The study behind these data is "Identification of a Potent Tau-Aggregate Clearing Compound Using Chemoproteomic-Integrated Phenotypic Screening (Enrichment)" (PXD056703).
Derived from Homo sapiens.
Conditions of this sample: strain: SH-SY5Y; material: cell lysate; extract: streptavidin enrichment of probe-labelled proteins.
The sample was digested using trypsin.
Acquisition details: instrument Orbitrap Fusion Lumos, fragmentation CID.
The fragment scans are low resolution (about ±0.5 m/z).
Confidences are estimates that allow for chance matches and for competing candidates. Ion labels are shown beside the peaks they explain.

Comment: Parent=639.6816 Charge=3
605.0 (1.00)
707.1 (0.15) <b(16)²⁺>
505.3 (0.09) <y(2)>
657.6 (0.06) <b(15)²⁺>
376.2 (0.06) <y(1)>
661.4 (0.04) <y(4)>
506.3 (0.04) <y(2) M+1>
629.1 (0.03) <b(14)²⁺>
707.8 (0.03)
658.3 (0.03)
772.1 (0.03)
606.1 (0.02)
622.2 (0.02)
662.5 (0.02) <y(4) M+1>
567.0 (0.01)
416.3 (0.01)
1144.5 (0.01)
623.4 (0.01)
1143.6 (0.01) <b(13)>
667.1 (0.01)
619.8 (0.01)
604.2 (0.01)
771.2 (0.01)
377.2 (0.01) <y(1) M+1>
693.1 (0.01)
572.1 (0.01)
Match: SGAAQGLAEVMAGLGVEK[TMT6plex] (strong)
Calculated monoisotopic mass: 1916.0240 Da; Error: -0.5 ppm; Matched intensity: 29%; Bonds covered: 5 of 17; Taxon: Homo sapiens; Measured neutral mass: 1916.023 Da; Order not shown by the fragments: S1-G13